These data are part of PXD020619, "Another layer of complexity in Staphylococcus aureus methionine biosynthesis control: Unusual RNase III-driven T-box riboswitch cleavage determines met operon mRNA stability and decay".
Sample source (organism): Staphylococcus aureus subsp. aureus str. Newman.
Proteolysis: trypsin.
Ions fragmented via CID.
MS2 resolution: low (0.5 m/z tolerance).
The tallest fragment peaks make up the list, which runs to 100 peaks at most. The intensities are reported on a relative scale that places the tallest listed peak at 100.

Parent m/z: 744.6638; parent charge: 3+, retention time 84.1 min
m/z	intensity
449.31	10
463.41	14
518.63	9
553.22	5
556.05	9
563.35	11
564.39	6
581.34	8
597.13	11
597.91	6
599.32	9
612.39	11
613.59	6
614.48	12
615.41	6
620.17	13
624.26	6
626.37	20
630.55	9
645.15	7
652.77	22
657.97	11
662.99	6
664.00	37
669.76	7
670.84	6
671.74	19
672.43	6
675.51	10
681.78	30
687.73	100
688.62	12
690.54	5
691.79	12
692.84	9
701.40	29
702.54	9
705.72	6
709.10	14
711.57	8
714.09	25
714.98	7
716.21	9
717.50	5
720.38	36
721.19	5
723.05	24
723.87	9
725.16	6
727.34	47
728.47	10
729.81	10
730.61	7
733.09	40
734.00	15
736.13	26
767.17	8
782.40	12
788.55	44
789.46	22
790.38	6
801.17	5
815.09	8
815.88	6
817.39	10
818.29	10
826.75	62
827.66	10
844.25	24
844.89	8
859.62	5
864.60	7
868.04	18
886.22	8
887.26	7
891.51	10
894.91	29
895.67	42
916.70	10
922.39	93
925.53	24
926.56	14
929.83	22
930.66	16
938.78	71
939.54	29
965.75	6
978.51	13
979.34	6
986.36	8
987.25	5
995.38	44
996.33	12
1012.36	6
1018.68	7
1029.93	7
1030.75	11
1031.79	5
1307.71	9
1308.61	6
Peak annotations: y(4) at 614.48, y(5) +S at 701.40, y(6) +S at 788.55, y(7) +H at 925.53, y(7)^2 at 463.41, y(9)^2 +GQ at 556.05, y(10)^2 +S at 599.32, y(12)^2 +GS at 671.74, y(14)^2 +YF at 826.75, y(15)^2 +H at 894.91, y(16)^2 +S at 938.78, y(17)^2 +L at 995.38, y(17)^3 at 664.00, y(18)^2 +A at 1030.75, y(18)^3 at 687.73, b(5) at 581.34, b(9)^2 at 518.63, b(12) +SGQ at 1307.71, b(13)^2 +H at 723.05, b(5)-H2O at 563.35, b(13)-H2O^2 at 714.09, b(7) or b(16)^2 at 891.51, y(4) 13C at 615.41, y(5) 13C at 702.54, y(6) 13C at 789.46, y(7) 13C at 926.56, b(12) 13C at 1308.61
Shortlist:
1) [Carbamidomethyl]-DALSHYFGSSGQHSSYFER: 60%
2) D[Carbamidomethyl]ALSHYFGSSGQHSSYFER: 20%
Precursor neutral mass: 2230.970 Da